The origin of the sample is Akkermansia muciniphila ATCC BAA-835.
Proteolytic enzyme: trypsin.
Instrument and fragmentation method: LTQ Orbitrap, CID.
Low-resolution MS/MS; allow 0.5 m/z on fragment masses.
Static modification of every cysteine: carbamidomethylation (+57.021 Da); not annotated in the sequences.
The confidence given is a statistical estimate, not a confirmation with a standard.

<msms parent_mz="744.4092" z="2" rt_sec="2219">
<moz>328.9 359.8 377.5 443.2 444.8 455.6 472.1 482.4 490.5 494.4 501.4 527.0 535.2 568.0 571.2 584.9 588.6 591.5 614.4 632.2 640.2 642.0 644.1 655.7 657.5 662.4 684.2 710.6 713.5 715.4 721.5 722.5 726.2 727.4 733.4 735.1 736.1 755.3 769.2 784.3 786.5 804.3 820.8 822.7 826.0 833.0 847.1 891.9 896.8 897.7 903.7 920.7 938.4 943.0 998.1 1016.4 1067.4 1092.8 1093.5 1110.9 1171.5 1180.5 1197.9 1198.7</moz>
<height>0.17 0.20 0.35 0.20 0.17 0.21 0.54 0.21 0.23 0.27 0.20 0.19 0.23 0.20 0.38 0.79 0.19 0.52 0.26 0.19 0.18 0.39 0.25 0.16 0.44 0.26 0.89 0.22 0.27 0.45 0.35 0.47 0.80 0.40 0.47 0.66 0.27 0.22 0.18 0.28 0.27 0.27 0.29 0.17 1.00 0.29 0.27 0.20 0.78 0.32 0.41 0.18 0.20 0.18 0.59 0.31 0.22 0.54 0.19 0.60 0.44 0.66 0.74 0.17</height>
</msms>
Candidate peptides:
  ITDAAIVAAATLSDR, near certain
Molecular formula: C63H110N18O23
Calculated monoisotopic mass: 1486.7991 Da
Precursor mass error: +3.2 ppm
Cleavages seen: 4 of 14
Protein match: Chaperone protein ClpB (clpB, B2UQD4)
Protein positions: 364-378
Species: Akkermansia muciniphila
Observed mass: 1486.804 Da
Order not fixed by the main ion series: I1-A5, I6-V7, A10-R15
Marked peaks: {"472.1": "b5", "662.4": "y6", "684.2": "b7", "733.4": "y7", "735.1": "p-H2O(2+)", "755.3": "b8", "804.3": "y8", "1016.4": "y10", "1093.5": "b12-H2O"}